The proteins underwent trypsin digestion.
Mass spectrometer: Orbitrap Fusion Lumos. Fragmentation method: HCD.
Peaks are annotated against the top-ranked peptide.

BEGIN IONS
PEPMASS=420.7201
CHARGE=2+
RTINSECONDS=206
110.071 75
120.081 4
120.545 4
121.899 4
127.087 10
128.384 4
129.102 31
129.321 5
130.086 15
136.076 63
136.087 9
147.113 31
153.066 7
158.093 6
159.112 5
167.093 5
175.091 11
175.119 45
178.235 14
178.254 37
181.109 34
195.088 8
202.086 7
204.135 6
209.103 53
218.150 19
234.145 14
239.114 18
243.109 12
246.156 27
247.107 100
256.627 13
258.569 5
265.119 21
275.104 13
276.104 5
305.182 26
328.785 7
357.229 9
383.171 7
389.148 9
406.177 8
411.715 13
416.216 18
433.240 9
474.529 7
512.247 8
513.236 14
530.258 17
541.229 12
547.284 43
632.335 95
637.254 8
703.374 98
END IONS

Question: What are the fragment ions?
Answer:
m/z 175.119: y(1)
m/z 246.156: y(2)
m/z 632.335: y(6)
m/z 703.374: y(7)
m/z 209.103: b(2)
m/z 158.093: y(1)-NH3
m/z 181.109: a(2)
m/z 411.715: parent-H2O^2
m/z 110.071: imm(H)

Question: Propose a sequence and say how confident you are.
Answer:
1. HAGVTEAR 85%

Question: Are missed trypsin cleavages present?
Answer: No missed cleavages.

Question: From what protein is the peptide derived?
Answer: Oxygen sensor histidine kinase NreB (Moth_0974, Q2RJV0), residues 304 to 311; the same sequence is also encoded elsewhere (other genes: 1).

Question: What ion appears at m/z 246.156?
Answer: m/z 246.156 is labelled y(2), which refers to the last 2 residues (AR), charge 1+.

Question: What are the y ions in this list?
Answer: y1, y2, y6 and y7.